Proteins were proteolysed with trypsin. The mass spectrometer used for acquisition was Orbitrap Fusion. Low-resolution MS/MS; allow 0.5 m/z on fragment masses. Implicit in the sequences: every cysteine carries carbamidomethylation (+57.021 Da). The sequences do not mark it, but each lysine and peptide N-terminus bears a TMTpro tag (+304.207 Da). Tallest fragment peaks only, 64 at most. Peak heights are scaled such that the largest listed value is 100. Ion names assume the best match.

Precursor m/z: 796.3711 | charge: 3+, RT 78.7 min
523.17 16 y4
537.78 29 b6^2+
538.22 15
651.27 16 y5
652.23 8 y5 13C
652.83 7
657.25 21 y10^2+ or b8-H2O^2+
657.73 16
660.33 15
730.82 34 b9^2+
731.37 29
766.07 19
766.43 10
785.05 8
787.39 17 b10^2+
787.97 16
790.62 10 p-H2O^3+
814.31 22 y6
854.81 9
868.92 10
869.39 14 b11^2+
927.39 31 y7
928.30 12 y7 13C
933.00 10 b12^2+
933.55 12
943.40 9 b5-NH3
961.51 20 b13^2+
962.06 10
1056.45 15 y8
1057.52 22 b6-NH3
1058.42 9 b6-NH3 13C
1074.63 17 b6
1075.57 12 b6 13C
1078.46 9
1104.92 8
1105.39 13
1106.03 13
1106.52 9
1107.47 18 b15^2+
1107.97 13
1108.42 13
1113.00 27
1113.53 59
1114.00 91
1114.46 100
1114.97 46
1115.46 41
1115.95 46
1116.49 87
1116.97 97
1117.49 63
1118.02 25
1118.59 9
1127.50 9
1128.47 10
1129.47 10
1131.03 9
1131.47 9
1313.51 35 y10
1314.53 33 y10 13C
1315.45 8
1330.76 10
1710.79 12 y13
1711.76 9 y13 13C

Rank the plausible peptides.
SREPWNPCELYQGMCR (0.99)